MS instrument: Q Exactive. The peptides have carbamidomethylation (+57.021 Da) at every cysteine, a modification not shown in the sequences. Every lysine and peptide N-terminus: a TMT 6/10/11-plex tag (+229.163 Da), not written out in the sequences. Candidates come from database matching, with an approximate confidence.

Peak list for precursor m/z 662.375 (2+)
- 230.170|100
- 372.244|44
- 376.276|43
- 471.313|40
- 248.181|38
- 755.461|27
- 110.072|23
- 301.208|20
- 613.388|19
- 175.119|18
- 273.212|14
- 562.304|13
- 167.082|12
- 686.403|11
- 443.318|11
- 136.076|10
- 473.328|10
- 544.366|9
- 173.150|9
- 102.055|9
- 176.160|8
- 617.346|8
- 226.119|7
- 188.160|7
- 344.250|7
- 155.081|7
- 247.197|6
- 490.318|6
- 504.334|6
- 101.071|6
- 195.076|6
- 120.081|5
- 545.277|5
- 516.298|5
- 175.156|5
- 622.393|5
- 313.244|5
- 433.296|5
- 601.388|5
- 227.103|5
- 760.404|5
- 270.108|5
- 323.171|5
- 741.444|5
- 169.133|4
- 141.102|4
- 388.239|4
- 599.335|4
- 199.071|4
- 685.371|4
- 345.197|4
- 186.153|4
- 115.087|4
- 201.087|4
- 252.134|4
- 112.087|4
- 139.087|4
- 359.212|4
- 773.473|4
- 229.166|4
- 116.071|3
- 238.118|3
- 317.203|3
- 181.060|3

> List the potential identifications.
{"AAVPS[Phospho]VNK": 0.99}

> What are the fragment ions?
intact tag	230.170
a1	273.212
b1	301.208
a2	344.250
b2	372.244
y1	376.276
a3	443.318
b3	471.313
y2	490.318
p-H3PO4++	613.388
y5-H3PO4	755.461

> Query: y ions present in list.
y1 and y2.

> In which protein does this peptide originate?
Protein MANBAL (MANBAL, Q9NQG1), residues 68 to 75.

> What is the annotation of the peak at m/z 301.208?
Identity of m/z 301.208: b1 - the first residue (A), charge 1+.

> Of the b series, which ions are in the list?
b1, b2 and b3.